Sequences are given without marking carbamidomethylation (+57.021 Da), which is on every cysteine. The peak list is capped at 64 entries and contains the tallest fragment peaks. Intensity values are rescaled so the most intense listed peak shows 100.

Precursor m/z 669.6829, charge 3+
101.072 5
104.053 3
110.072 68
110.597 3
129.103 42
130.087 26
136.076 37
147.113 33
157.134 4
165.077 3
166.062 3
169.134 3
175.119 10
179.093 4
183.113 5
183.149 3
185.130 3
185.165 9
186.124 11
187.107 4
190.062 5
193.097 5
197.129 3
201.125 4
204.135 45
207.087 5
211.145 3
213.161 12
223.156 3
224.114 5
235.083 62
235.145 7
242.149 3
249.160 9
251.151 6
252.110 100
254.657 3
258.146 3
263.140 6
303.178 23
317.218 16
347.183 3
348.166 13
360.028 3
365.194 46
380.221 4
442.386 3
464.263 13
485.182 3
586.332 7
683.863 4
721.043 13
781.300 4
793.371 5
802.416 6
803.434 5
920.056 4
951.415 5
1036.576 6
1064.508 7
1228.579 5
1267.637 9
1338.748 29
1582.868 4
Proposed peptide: NHLVYISGPSHGEEVALGK
Probability correct: 90%
Modifications: none | Explained intensity: 74% | Protein match: Glycerol-3-phosphate dehydrogenase [NAD(P)+] (gpsA, A0A0B7GXJ9) | Location: 140-158
Peak labels: 147.113: y1; 204.135: y2; 317.218: y3; 1267.637: y13; 252.110: b2; 365.194: b3; 464.263: b4; 129.103: y1-H2O; 130.087: y1-NH3; 186.124: y2-H2O; 187.107: y2-NH3; 235.083: b2-NH3; 347.183: b3-H2O; 348.166: b3-NH3; 224.114: a2; 157.134: internal-AL-CO; 183.113: internal-IS-H2O; 185.130: internal-AL; 185.165: internal-LV-CO; 201.125: internal-IS; 213.161: internal-LV; 223.156: internal-HL-CO; 235.145: internal-VY-CO; 242.149: internal-ALG; 251.151: internal-HL; 258.146: internal-ISG; 263.140: internal-VY; 110.072: imm(H); 136.076: imm(Y)

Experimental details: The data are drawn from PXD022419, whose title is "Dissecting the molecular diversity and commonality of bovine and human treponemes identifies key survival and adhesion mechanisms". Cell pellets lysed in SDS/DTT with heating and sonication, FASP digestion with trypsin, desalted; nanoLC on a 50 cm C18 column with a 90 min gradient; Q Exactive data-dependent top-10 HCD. Sample details: material: cell pellet. Peptides were produced with trypsin as the protease. Run on Q Exactive.